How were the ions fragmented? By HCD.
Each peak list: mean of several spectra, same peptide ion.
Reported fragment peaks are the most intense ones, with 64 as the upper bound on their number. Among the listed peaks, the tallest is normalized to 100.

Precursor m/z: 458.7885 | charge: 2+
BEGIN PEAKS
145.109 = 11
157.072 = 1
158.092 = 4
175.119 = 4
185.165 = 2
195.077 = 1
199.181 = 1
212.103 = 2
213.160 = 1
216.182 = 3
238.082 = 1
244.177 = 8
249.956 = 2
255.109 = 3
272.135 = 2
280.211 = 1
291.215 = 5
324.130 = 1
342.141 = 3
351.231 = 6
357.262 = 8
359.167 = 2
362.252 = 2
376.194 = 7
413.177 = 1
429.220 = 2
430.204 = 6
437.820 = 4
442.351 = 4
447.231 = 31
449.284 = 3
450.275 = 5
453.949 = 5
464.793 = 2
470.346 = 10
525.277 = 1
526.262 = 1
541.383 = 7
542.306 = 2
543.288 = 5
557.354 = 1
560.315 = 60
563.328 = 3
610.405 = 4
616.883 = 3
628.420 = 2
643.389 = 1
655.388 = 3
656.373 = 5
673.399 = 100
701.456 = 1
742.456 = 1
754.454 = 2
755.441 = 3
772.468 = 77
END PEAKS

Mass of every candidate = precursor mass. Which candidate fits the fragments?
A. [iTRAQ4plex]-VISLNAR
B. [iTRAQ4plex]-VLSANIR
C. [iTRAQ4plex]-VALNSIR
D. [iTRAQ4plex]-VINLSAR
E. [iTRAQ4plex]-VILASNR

Candidate E.

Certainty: confident, 99%
Labelled peaks: 145.109 is whole tag, 158.092 is y1-NH3+, 175.119 is y1+, 216.182 is a1+, 244.177 is b1+, 272.135 is y2-NH3+, 357.262 is b2+, 359.167 is y3-NH3+, 376.194 is y3+, 429.220 is y4-H2O+, 430.204 is y4-NH3+, 442.351 is a3+, 447.231 is y4+, 450.275 is precursor-NH3++, 470.346 is b3+, 541.383 is b4+, 542.306 is y5-H2O+, 543.288 is y5-NH3+, 560.315 is y5+, 610.405 is b5-H2O+, 628.420 is b5+, 655.388 is y6-H2O+, 656.373 is y6-NH3+, 673.399 is y6+, 742.456 is b6+